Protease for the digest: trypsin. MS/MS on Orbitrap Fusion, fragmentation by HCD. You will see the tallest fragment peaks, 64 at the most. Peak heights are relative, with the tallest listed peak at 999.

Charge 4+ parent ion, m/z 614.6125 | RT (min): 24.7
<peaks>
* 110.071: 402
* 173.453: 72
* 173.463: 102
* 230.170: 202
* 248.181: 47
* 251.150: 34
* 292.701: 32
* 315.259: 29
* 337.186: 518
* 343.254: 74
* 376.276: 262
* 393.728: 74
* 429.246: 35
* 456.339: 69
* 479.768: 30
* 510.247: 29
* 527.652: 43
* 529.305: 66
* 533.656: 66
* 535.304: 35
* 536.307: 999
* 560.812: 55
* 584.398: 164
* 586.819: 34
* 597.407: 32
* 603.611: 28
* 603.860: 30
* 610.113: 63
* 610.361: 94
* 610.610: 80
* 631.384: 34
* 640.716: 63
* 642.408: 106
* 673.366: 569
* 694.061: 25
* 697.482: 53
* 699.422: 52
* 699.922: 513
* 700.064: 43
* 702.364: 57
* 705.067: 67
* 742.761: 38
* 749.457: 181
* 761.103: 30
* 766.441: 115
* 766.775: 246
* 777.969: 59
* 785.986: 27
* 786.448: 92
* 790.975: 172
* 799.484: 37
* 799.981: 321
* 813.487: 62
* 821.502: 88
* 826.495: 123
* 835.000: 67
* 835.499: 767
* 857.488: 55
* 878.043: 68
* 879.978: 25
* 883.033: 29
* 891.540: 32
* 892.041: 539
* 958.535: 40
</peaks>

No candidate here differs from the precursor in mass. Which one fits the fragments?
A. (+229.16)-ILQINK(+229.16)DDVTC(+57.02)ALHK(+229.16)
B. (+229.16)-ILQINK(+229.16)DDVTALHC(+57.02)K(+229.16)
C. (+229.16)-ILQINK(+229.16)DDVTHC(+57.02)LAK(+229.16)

B, namely (+229.16)-ILQINK(+229.16)DDVTALHC(+57.02)K(+229.16). b and y ions with a match: 18 for A, 26 for B and 18 for C.

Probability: 0.99
Assignments:
| m/z | ion |
|---|---|
| 110.071 | imm H |
| 230.170 | whole tag |
| 251.150 | LH internal |
| 315.259 | a(1)+ |
| 337.186 | y(3)++ |
| 343.254 | b(1)+ |
| 376.276 | y(1)+ |
| 393.728 | y(4)++ |
| 429.246 | y(5)++ |
| 456.339 | b(2)+ |
| 479.768 | y(6)++ |
| 529.305 | y(7)++ |
| 536.307 | y(2)+ |
| 584.398 | b(3)+ |
| 586.819 | y(8)++ |
| 610.113 | precursor-H2O++++ |
| 610.361 | precursor-NH3++++ |
| 610.610 | precursor-NH3++++ iso1 |
| 640.716 | b(13)+++ |
| 642.408 | b(7)++ |
| 673.366 | y(3)+ |
| 694.061 | b(14)+++ |
| 697.482 | b(4)+ |
| 699.922 | b(8)++ |
| 702.364 | NK(+229.16)DD internal |
| 705.067 | y(14)+++ |
| 749.457 | b(9)++ |
| 786.448 | y(4)+ |
| 790.975 | b(10)-H2O++ |
| 799.981 | b(10)++ |
| 826.495 | b(11)-H2O++ |
| 835.499 | b(11)++ |
| 857.488 | y(5)+ |
| 879.978 | y(11)++ |
| 883.033 | b(12)-H2O++ |
| 892.041 | b(12)++ |
| 958.535 | y(6)+ |